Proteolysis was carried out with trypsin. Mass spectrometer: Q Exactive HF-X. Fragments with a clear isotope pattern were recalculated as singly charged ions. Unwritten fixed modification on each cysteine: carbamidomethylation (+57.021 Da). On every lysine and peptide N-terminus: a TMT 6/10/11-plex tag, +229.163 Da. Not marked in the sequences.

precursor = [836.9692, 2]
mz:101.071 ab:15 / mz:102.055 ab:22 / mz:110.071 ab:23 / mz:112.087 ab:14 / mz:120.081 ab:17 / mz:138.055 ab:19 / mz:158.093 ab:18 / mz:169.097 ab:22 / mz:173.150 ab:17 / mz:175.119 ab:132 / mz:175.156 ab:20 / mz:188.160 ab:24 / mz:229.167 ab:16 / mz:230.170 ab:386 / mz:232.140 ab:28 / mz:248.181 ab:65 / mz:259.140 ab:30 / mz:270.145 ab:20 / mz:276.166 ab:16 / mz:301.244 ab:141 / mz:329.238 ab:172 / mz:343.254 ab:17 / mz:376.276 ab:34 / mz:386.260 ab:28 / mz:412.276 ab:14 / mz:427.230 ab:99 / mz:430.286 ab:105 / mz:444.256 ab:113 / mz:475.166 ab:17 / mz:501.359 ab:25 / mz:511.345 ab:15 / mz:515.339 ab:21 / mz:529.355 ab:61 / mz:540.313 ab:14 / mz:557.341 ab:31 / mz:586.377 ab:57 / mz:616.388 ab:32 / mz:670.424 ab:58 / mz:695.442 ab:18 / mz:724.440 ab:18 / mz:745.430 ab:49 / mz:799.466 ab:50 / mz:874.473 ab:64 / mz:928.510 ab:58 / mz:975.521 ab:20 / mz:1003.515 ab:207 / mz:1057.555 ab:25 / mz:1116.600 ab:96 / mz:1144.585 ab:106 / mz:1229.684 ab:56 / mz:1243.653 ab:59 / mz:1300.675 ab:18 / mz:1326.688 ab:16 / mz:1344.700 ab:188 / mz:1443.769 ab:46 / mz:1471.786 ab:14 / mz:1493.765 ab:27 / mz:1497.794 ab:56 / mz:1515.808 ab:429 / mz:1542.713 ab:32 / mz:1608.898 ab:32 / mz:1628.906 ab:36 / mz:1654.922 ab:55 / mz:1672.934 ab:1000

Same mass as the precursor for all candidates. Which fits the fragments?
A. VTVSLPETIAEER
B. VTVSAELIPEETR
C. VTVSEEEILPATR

Best fit: C
Matches (b and y ions) = 9 for A, 10 for B and 20 for C.

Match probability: 0.99
Peak identities: 175.119 is y1 | 276.166 is y2 | 444.256 is y4 | 557.341 is y5 | 670.424 is y6 | 799.466 is y7 | 928.510 is y8 | 1057.555 is y9 | 1144.585 is y10 | 1243.653 is y11 | 1344.700 is y12 | 329.238 is b1 | 430.286 is b2 | 529.355 is b3 | 616.388 is b4 | 745.430 is b5 | 874.473 is b6 | 1003.515 is b7 | 1116.600 is b8 | 1229.684 is b9 | 158.093 is y1-17 | 259.140 is y2-17 | 427.230 is y4-17 | 540.313 is y5-17 | 1326.688 is y12-18 | 412.276 is b2-18 | 511.345 is b3-18 | 301.244 is a1 | 501.359 is a3 | 975.521 is a7 | 1672.934 is p | 169.097 is int PA | 270.145 is int PAT | 475.166 is int SEEE | 102.055 is imm E | 112.087 is imm R-17 | 230.170 is tag ion